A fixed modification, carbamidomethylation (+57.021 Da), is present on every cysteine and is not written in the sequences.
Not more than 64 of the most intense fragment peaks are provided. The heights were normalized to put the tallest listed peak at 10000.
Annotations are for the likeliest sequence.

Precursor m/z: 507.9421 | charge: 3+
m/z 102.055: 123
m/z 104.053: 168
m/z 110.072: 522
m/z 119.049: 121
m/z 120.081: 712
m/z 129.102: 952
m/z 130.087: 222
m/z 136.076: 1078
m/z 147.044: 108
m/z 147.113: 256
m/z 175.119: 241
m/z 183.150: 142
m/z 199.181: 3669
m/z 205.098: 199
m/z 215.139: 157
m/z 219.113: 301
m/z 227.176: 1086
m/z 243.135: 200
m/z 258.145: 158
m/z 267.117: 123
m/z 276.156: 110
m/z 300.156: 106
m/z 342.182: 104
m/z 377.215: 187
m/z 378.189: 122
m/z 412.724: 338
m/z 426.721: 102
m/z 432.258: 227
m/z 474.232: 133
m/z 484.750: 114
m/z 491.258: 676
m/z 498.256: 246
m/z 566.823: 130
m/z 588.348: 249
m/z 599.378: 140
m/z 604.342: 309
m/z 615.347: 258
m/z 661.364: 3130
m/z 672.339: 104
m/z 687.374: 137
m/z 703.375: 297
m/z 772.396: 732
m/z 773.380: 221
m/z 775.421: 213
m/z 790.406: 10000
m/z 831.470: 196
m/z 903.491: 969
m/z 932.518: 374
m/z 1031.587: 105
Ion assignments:
- 175.119: y1 +R
- 377.215: y3 +TT
- 491.258: y4 +N
- 604.342: y5 +L
- 661.364: y6 +G
- 790.406: y7 +E
- 903.491: y8 +I
- 1031.587: b9
- 474.232: y4-NH3
- 772.396: y7-H2O
- 773.380: y7-NH3
- 199.181: internal-LI-CO
- 215.139: internal-IE-CO
- 227.176: internal-LI
- 243.135: internal-IE
- 300.156: internal-IEG
- 102.055: Imm-E
- 136.076: Imm-Y
Peptide call: YVN(+0.98)KLIEGLNTTR
Est. probability: 85%
Modifications: deamidation on N3
Chemical formula: C67H112N18O22
Calculated monoisotopic mass: 1520.8199 Da
Precursor error: -10.1 ppm
Bond coverage: 7 of 12
Neutral mass: 1520.804 Da
Order taken from the database: Y1-L5

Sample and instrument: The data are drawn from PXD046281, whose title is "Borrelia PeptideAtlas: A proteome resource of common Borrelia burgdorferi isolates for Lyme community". Sample from Borreliella burgdorferi. Conditions of this sample: run type: fraction series; strain: B31-5A4; extract: total proteome, high pH reversed-phase fractionation; fraction: fraction 1.